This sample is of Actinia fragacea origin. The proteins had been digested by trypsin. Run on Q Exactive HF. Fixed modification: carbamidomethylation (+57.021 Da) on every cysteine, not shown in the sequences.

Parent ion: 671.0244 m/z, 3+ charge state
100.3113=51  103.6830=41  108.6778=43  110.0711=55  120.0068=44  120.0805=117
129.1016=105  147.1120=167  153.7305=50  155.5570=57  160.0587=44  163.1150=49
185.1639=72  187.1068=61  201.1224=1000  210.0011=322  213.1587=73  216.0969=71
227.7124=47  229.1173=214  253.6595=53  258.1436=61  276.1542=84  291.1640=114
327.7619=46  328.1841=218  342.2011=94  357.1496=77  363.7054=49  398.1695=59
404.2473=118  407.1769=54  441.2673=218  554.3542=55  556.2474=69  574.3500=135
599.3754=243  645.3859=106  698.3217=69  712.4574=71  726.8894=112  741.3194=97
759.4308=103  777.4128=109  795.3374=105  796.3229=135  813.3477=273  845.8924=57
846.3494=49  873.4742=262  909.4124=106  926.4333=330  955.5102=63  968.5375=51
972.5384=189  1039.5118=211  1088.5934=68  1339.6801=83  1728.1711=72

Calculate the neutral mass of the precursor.
It is 2010.051 Da, since (m/z − 1.00728) × 3 gives that value.

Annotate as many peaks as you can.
[(147.1120, "y(1)"), (291.1640, "y(3)"), (404.2473, "y(4)"), (574.3500, "y(6)"), (645.3859, "y(7)"), (759.4308, "y(8)"), (873.4742, "y(9)"), (972.5384, "y(10)"), (698.3217, "b(6)"), (813.3477, "b(7)"), (407.1769, "b(7)++"), (926.4333, "b(8)"), (1039.5118, "b(9)"), (129.1016, "y(1)-H2O"), (187.1068, "y(2)-NH3"), (955.5102, "y(10)-NH3"), (795.3374, "b(7)-H2O"), (796.3229, "b(7)-NH3"), (398.1695, "b(7)-H2O++"), (909.4124, "b(8)-NH3"), (258.1436, "LSG internal"), (328.1841, "VDI internal"), (342.2011, "DIL internal"), (357.1496, "NNAG internal"), (441.2673, "VDIL internal"), (110.0711, "Imm-H"), (120.0805, "Imm-F")]

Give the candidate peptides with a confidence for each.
{"QEHGFVDILVNNAGILSGK": "very high, 99%"}

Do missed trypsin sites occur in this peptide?
No, none.

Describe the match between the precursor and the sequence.
Referenced to the computed m/z of 671.0251, the error is -1.0 ppm.

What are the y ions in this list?
y1, y3, y4, y6, y7, y8, y9 and y10.